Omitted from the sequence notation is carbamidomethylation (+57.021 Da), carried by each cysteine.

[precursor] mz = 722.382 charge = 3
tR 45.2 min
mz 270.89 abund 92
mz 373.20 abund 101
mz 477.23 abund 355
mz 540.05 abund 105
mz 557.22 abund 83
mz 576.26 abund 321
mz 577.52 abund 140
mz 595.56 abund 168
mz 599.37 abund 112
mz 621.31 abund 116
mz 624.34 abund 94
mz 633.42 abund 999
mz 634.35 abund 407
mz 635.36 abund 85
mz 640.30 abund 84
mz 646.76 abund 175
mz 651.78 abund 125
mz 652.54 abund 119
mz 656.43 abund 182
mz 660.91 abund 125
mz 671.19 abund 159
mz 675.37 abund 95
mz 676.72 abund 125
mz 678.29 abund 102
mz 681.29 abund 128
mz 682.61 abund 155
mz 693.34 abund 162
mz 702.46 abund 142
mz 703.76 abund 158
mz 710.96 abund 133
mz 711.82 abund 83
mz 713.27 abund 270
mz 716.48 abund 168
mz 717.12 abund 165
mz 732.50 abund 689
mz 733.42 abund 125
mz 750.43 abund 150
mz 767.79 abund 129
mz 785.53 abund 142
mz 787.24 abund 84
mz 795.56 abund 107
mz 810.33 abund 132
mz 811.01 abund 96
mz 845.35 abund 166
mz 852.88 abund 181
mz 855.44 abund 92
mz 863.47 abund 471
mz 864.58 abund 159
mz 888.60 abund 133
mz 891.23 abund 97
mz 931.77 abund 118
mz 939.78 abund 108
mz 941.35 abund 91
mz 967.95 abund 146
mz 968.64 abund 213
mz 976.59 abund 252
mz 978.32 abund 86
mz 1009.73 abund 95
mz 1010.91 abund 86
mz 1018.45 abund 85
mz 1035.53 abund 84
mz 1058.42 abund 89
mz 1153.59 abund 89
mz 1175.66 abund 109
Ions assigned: 477.23 -> y5 | 576.26 -> y6 +V | 633.42 -> y7 +G | 732.50 -> y8 +V | 863.47 -> y9 +M | 976.59 -> y10 +L | 624.34 -> b5 | 681.29 -> b6 +G | 595.56 -> b11^2 | 795.56 -> b15^2 | 716.48 -> precursor-H2O^3 | 634.35 -> y7+i | 733.42 -> y8+i | 864.58 -> y9+i
Leading candidate: LDHEEGKPAVILMVGVN[Deamidated]GTGK
Confidence in the match: 0.75

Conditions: The sample derives from Cutibacterium granulosum DSM 20700. Peptides were generated by digestion with trypsin. The measurements used Orbitrap Fusion Lumos as the mass spectrometer and CID for fragmentation. Fragments were measured at unit resolution, so match them within 0.5 m/z.